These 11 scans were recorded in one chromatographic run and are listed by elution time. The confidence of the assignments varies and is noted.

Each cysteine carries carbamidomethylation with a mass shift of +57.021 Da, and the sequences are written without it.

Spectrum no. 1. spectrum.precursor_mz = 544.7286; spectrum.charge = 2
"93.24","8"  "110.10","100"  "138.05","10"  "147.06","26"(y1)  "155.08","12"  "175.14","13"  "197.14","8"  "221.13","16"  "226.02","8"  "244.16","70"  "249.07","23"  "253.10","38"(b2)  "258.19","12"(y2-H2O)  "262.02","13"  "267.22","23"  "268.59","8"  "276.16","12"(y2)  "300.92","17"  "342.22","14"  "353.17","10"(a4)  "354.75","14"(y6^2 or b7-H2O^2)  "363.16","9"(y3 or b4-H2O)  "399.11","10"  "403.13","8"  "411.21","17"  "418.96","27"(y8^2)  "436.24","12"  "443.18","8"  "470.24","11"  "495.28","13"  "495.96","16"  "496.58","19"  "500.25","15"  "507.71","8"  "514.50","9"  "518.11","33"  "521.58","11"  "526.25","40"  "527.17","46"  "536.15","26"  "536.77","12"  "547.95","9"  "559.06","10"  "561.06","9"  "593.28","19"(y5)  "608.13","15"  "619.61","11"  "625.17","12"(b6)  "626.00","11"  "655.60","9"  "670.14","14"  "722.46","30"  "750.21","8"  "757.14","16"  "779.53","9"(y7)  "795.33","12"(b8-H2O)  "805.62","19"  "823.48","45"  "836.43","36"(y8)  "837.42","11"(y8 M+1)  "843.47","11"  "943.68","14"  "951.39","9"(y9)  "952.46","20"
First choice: HDGADETSEK
How sure: 99%
Modified residues: none
Error: +0.8 ppm
Backbone bonds with an ion: 7 of 9
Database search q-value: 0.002
Protein: Isoform 2 of Protein SET (SET, Q01105-2)
Residues: 17-26
Measured neutral mass: 1087.443 Da

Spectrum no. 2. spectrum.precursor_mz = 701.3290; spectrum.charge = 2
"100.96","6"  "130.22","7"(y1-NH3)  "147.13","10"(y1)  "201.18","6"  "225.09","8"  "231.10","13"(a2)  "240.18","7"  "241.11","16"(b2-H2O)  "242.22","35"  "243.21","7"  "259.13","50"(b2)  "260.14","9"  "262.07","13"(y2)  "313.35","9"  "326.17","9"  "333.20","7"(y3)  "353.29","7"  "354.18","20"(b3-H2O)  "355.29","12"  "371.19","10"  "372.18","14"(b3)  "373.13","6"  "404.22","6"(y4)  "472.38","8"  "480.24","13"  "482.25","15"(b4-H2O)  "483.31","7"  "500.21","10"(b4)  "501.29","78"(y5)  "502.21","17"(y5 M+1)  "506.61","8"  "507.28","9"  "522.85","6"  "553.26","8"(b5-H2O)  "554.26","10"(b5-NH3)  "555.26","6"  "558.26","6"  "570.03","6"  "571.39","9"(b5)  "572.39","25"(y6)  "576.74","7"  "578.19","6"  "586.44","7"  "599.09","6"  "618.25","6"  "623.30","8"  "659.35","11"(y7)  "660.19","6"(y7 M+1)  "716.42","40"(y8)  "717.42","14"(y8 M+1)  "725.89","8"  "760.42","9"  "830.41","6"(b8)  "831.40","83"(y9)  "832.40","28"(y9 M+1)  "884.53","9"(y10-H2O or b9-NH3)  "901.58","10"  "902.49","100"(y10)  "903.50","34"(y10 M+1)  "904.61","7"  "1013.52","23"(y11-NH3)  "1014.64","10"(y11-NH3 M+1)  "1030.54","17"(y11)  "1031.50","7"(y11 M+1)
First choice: EELQAN(+0.98)GSAPAADK
How sure: 99%
Modified residues: deamidation on N6
Error: +1.1 ppm
Backbone bonds with an ion: 12 of 13
Protein: Myristoylated alanine-rich C-kinase substrate (MARCKS, P29966)
Residues: 56-69
Measured neutral mass: 1400.643 Da

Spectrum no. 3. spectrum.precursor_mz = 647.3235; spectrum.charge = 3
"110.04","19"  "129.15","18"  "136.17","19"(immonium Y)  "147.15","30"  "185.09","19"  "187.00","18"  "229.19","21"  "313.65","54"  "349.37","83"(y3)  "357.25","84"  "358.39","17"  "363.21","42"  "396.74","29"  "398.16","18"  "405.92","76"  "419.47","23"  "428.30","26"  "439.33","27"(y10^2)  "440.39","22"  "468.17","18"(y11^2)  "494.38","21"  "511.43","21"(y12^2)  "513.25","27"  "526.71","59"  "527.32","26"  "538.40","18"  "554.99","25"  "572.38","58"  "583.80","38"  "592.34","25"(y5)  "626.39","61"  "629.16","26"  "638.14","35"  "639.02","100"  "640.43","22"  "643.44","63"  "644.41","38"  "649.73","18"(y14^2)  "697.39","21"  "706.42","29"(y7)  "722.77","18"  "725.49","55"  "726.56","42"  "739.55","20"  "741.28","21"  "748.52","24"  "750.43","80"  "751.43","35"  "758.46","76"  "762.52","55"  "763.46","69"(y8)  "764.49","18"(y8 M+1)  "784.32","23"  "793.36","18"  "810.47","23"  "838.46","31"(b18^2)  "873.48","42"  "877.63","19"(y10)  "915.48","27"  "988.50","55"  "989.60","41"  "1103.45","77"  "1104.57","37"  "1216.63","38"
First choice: AVPKEDIYSGGGGGGSRSSR with an M+3 precursor
How sure: 98%
Modified residues: none
Backbone bonds with an ion: 9 of 19
Protein: Heterogeneous nuclear ribonucleoprotein A0 (HNRNPA0, Q13151)
Residues: 173-192
Measured neutral mass: 1938.949 Da (M+3 peak)

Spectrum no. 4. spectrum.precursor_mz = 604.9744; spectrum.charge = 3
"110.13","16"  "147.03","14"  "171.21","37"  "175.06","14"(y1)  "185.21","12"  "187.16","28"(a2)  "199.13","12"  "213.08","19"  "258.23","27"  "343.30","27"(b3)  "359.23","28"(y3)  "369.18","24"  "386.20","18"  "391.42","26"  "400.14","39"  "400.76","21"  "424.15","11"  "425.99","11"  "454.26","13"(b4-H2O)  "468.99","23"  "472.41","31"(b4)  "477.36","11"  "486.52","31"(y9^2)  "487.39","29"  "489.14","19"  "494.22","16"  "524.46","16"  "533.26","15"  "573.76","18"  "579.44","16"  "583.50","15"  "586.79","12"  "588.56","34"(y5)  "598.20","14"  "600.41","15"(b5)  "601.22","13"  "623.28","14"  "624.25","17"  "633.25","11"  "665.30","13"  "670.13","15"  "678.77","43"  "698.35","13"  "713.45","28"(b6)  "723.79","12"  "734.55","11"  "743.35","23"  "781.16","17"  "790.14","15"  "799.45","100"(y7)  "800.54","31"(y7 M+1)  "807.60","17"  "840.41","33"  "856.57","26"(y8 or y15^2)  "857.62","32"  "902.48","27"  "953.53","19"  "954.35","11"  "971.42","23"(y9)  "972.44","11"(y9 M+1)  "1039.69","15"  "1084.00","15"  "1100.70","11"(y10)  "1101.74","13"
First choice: TLQEQLEN(+0.98)GPNTQLAR
How sure: 95%
Modified residues: deamidation on N8
Error: +0.0 ppm
Backbone bonds with an ion: 9 of 15
Protein: Ribosome-binding protein 1 (RRBP1, Q9P2E9)
Residues: 782-797
Measured neutral mass: 1811.901 Da

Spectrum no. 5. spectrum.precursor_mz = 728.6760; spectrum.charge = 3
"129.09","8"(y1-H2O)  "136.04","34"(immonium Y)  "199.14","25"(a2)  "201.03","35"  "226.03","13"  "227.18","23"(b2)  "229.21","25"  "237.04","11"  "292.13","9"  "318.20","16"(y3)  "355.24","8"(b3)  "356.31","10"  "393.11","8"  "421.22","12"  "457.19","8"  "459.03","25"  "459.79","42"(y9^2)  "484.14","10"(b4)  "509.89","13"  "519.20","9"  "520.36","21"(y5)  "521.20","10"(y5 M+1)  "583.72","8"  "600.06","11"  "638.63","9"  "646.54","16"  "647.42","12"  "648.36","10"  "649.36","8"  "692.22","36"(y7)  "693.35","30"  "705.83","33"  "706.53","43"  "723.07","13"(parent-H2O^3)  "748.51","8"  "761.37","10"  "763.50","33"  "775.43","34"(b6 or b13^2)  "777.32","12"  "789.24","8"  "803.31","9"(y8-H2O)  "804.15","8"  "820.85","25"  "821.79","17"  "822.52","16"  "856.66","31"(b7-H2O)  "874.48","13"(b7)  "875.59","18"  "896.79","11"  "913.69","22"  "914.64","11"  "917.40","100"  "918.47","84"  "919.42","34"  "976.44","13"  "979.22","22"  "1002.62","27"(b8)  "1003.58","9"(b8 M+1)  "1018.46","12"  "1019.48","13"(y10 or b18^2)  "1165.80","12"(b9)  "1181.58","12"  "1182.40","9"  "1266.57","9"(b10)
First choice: ILQEYQVQYTPQ(+0.98)GDSDNGK
How sure: 60%
Alternative assignments: ILQEYQVQYTPQGDSDN(+0.98)GK (25%); ILQEYQVQ(+0.98)YTPQGDSDNGK (5%)
Positional isomers that this scan does not fully resolve.
Protein: Glutaminase kidney isoform, mitochondrial (GLS, O94925)
Residues: 638-656
Measured neutral mass: 2183.006 Da

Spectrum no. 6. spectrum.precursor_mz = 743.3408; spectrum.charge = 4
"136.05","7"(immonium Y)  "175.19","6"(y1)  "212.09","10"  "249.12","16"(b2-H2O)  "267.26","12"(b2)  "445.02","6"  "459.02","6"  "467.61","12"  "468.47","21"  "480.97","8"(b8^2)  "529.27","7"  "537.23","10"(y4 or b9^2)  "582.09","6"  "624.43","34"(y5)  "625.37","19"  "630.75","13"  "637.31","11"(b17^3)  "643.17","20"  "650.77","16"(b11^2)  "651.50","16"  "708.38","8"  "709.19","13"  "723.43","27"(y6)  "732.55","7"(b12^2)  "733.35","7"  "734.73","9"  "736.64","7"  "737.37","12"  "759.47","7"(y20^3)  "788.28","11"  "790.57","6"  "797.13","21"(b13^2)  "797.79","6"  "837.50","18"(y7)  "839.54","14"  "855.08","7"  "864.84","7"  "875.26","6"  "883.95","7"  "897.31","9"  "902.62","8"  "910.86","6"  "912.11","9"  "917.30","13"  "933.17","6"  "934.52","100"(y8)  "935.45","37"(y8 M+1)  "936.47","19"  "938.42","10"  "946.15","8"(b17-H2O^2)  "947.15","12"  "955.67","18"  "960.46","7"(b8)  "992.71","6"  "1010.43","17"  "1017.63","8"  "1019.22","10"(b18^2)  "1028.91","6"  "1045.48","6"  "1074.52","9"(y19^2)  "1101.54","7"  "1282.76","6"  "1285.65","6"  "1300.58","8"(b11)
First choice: EHANDQQHIQVYEN(+0.98)GGSQPNVSSQFR
How sure: 85%
Alternative assignments: EHANDQQHIQVYENGGSQ(+0.98)PNVSSQFR (10%)
Positional isomers that this scan does not fully resolve.
Modified residues: deamidation on N14
Error: +1.8 ppm
Backbone bonds with an ion: 13 of 25
Protein: Testis-expressed protein 10 (TEX10, Q9NXF1)
Residues: 271-296
Measured neutral mass: 2969.334 Da

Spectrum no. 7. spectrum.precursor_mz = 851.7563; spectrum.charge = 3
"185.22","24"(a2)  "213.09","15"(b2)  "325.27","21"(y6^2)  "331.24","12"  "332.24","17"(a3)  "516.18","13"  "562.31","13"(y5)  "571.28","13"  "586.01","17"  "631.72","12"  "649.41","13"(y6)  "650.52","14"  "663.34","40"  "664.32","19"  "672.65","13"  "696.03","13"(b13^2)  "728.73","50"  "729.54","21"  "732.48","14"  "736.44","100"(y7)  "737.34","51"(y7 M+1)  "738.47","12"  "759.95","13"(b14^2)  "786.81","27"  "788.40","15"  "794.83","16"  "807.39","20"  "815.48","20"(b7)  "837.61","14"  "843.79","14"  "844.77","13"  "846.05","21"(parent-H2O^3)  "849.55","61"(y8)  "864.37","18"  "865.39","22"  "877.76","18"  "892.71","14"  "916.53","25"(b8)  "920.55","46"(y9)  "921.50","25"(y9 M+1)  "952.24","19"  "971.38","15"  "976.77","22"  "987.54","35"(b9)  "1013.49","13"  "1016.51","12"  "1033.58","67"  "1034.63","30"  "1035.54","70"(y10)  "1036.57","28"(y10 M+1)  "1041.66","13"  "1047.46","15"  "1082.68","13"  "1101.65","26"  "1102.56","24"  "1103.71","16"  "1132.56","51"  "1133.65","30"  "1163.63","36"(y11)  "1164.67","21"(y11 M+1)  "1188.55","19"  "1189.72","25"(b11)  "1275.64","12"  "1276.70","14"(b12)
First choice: VLFRPSDTAN(+0.98)SSNQDALSSNTSLK
How sure: 30%
Alternative assignments: VLFRPSDTANSSN(+0.98)QDALSSNTSLK (30%); VLFRPSDTANSSNQDALSSNTSLK with an M+1 precursor (25%); VLFRPSDTANSSNQ(+0.98)DALSSNTSLK (10%)
Protein: ER membrane protein complex subunit 5 (MMGT1, Q8N4V1)
Residues: 99-122
Measured neutral mass: 2552.247 Da

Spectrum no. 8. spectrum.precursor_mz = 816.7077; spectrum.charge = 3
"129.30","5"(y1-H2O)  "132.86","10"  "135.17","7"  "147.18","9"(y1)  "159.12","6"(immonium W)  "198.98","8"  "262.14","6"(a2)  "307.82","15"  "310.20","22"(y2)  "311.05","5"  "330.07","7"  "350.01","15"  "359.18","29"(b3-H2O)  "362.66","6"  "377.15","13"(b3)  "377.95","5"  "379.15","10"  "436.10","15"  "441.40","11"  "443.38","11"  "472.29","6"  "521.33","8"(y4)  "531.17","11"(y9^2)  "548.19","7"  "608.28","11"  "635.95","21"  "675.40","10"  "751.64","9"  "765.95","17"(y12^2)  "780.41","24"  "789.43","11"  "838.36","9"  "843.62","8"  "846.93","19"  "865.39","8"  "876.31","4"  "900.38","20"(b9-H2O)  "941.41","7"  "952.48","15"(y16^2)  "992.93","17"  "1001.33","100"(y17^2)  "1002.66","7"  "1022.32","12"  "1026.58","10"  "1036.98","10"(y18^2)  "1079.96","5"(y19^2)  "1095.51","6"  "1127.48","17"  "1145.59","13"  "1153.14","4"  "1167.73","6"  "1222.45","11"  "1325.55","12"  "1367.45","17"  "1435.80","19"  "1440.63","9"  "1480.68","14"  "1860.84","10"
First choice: CESAPGCGVWQRPVIDN(+0.98)PNYK
How sure: 80%
Alternative assignments: CESAPGCGVWQRPVIDNPN(+0.98)YK (15%)
Positional isomers that this scan does not fully resolve.
Protein: Calnexin (CANX, P27824)
Residues: 360-380
Measured neutral mass: 2447.101 Da

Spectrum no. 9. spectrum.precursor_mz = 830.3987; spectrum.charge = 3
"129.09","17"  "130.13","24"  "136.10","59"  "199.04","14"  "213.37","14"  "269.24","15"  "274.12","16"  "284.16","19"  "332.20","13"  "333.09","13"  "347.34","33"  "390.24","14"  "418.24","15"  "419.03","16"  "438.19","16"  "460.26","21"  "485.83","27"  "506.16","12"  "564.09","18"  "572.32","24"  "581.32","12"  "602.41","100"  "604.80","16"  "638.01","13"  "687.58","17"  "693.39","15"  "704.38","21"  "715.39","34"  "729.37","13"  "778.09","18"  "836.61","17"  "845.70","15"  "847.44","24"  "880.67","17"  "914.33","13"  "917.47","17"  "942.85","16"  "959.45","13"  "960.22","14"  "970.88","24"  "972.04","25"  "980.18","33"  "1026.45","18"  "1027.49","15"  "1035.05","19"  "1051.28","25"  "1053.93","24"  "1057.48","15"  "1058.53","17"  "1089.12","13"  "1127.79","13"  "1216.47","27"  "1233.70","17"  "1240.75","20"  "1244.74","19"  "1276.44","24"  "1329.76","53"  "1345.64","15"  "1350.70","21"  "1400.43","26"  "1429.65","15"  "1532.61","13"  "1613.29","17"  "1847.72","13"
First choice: no reliable match
Measured neutral mass: 2488.174 Da

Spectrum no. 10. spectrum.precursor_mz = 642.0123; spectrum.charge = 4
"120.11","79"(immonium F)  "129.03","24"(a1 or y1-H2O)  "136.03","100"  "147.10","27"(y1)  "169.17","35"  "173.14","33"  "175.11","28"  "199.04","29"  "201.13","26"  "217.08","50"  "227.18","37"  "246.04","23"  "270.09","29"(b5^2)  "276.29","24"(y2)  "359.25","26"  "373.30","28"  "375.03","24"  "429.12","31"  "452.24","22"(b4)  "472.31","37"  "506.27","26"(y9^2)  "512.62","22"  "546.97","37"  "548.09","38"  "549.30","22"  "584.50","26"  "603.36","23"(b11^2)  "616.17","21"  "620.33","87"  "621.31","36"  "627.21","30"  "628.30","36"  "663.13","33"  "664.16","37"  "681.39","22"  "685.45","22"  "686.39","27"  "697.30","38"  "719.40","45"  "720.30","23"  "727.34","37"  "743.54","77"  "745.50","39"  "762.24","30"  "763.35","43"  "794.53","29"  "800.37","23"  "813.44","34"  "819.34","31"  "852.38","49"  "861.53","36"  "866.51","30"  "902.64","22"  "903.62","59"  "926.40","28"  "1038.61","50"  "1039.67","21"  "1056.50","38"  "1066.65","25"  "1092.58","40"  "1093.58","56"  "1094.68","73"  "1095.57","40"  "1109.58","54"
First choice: RHASSSDDFSDFSDDSDFSPSEK
How sure: 75%
Measured neutral mass: 2564.020 Da

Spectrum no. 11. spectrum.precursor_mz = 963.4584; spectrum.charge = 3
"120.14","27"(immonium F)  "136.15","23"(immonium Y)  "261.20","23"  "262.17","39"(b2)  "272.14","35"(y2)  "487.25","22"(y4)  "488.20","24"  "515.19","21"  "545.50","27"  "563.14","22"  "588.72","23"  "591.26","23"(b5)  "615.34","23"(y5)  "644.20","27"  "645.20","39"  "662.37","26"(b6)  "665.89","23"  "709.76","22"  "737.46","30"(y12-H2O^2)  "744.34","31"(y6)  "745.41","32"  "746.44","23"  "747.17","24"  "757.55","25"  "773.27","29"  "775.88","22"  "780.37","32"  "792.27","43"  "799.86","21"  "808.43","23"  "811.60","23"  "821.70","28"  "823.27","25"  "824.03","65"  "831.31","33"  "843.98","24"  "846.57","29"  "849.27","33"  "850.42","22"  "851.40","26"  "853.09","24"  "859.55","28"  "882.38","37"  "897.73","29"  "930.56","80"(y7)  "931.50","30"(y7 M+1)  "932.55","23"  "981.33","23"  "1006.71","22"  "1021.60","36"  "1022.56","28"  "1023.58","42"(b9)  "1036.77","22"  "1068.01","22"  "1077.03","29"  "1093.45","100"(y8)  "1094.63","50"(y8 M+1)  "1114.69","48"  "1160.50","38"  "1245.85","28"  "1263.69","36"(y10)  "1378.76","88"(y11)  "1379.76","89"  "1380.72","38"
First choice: FNTDIAPYTTCLIN(+0.98)GIYWEQNTPR
How sure: 99%
Modified residues: deamidation on N14
Error: +1.6 ppm
Backbone bonds with an ion: 12 of 23
Protein: Alpha-aminoadipic semialdehyde synthase, mitochondrial (AASS, Q9UDR5)
Residues: 295-318
Measured neutral mass: 2887.353 Da

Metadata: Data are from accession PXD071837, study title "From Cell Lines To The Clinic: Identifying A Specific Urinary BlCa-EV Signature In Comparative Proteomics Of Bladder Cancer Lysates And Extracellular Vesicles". Taxonomy: Homo sapiens. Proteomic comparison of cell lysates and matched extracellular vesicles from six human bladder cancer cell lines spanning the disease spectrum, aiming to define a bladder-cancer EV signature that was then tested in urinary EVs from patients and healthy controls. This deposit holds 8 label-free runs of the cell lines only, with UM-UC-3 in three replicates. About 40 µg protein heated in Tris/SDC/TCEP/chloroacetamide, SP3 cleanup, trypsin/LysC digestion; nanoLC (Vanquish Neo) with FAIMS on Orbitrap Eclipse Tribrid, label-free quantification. Digestion was done with trypsin. How were the spectra acquired? On Orbitrap Eclipse, using HCD. Fragment tolerance: 0.5 m/z.